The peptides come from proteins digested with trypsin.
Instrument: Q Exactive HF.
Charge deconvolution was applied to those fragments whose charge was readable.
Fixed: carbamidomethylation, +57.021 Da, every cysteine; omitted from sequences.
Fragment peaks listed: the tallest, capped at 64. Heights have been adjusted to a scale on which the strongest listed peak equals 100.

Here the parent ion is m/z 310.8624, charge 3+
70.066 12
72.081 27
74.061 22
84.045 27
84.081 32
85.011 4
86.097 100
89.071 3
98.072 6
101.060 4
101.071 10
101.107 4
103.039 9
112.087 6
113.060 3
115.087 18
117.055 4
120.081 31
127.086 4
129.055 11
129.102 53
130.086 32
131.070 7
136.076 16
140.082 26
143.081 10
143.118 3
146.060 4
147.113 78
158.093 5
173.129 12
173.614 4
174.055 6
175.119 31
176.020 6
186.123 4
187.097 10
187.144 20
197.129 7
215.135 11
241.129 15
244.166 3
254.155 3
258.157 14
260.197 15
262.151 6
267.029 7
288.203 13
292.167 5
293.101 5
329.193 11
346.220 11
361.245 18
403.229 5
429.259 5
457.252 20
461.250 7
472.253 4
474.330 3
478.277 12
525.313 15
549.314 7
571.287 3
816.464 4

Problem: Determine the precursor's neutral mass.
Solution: Multiplying (m/z − 1.00728) by 3 gives a neutral mass of 929.565 Da.

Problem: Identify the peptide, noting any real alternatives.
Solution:
  TRAQLTLK: firm, 99%

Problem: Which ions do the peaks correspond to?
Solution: y1 2+ 74.061; imm(Q-NH3) 84.045; imm(K-NH3) 84.081; imm(L/I) 86.097; imm(Q) 101.071; imm(K) 101.107; imm(R-NH3) 112.087; y1-H2O 129.102; y1-NH3 130.086; y1 147.113; b2-NH3 241.129; b2 258.157; y2 260.197; b3 329.193; y3 361.245; a4 429.259; b4 457.252; y4 474.330

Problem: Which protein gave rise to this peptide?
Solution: Large ribosomal subunit protein eL42A (RPL42A, P0CX27, Saccharomyces cerevisiae), residues 79 to 86.

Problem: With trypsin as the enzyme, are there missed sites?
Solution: Yes, 1; the enzyme did not cut after R2.